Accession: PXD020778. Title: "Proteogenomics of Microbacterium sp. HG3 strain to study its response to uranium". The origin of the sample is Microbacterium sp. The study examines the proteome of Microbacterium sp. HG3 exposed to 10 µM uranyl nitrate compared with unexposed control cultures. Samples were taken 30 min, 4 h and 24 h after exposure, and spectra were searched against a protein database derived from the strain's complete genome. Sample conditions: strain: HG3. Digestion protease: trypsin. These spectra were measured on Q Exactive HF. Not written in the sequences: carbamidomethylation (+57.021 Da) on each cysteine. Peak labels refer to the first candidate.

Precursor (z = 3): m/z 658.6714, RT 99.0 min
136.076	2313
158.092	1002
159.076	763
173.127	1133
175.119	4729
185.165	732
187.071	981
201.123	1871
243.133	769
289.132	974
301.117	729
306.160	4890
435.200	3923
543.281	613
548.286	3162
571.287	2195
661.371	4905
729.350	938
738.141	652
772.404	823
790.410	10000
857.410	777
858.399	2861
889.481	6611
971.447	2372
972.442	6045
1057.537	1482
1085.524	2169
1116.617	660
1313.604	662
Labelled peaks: y1 (175.119), y2 (306.160), y3 (435.200), y4 (548.286), y5 (661.371), y6 (790.410), y7 (889.481), y9 (1116.617), b5 (571.287), b7 (729.350), b8 (858.399), b9 (972.442), b10 (1085.524), y1-NH3 (158.092), y2-NH3 (289.132), y6-H2O (772.404), internal TG (159.076), internal GE (187.071), internal EL (243.133), internal GEN (301.117)
Candidate sequences: {"RQ[Deamidated]DGLTGENLVELLEMR": 0.90}
Modified residues: deamidation on Q2
Monoisotopic mass: 1972.9888 Da
Precursor mass error: +1.8 ppm
Intensity explained: 82%
Bonds covered: 11 of 16
Observed mass: 1972.992 Da